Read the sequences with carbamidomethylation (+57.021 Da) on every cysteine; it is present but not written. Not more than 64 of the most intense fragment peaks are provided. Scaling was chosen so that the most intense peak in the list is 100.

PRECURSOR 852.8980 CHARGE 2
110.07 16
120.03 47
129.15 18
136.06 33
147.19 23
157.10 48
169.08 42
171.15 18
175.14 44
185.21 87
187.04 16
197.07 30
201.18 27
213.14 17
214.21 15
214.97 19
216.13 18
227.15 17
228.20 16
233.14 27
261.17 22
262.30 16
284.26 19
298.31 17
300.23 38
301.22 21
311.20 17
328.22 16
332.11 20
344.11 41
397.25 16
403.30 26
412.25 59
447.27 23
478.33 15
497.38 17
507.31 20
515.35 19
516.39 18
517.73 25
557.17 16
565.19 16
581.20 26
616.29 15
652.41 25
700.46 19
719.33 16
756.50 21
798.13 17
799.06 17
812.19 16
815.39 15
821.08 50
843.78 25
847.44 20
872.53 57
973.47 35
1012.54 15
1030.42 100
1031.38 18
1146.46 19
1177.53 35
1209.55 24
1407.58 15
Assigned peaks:
175.14 → y1
581.20 → y4
652.41 → y5
815.39 → y6
872.53 → y7
973.47 → y8
1030.42 → y9
1177.53 → y10
1407.58 → y12
185.21 → b2
298.31 → b3
1012.54 → y9-H2O
157.10 → a2 or y1-H2O
843.78 → prec-H2O 2+
120.03 → imm. F
136.06 → imm. Y
1031.38 → y9 13C
Best match: IAIDDFGTGYANYER
Posterior probability: 0.99
Mods: none
Monoisotopic mass: 1703.7791 Da
Intensity explained: 38%
Backbone bonds with an ion: 10 of 14
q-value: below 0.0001
Neutral mass: 1703.781 Da
Residues the ladder does not order: I1-A2, N12-E14

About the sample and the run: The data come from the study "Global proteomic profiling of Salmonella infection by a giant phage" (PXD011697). Species: Salmonella phage SPN3US. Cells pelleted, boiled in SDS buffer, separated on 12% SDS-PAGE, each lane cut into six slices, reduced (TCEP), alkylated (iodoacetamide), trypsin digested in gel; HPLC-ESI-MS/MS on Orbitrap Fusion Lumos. Sample details: material: cells; medium: M9CA medium with glucose. Proteolytic enzyme: trypsin. Acquired on Orbitrap Fusion Lumos. MS2 resolution: low (0.5 m/z tolerance).